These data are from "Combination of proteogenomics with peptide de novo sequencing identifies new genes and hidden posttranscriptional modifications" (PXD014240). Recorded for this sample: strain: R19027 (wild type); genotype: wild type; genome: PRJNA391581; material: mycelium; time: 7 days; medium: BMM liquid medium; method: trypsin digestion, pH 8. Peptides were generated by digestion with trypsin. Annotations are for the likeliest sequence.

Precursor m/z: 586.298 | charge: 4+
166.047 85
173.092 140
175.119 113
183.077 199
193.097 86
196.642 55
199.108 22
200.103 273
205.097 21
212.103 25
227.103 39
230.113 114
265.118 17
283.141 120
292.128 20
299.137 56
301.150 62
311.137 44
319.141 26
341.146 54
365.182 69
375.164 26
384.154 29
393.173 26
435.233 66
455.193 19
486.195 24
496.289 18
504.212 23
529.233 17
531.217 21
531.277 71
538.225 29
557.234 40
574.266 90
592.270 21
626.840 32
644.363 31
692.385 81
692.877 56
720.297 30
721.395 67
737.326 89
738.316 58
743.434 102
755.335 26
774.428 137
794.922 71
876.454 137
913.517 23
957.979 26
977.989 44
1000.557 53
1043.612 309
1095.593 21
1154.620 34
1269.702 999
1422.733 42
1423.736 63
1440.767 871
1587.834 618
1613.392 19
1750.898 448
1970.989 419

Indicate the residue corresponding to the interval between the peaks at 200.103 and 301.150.
Measured gap 101.047 versus residue mass 101.048: a match to threonine (T).

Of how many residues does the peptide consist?
It has 20 residues.

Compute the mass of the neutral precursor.
Evaluating 4 × (m/z − 1.00728) gives 2341.163 Da.

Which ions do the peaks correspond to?
m/z 173.092: internal TA
m/z 175.119: y1
m/z 183.077: b2-17
m/z 199.108: internal PE-28
m/z 200.103: b2
m/z 205.097: internal FG
m/z 212.103: internal NP
m/z 227.103: internal PE
m/z 230.113: internal QT
m/z 283.141: b3-18
m/z 292.128: internal AGY
m/z 301.150: b3
m/z 311.137: internal YF
m/z 319.141: internal FGN
m/z 341.146: internal NPE
m/z 384.154: internal GYY
m/z 435.233: y3
m/z 455.193: internal AGYY
m/z 496.289: internal PELR
m/z 574.266: b6-18
m/z 592.270: b6
m/z 626.840: y10-17(2+)
m/z 692.385: y11(2+)
m/z 737.326: b7-18
m/z 738.316: b7-17
m/z 755.335: b7
m/z 774.428: y6
m/z 1043.612: y8
m/z 1269.702: y10
m/z 1423.736: y12-17
m/z 1440.767: y12
m/z 1587.834: y13
m/z 1750.898: y14
m/z 1970.989: y16

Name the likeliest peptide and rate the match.
AQTAGYYFGNPELRPNKPYR, near certain

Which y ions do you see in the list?
y1, y3, y6, y8, y10, y11, y12, y13, y14 and y16.

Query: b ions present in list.
b2, b3, b6 and b7.

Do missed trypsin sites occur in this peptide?
Zero.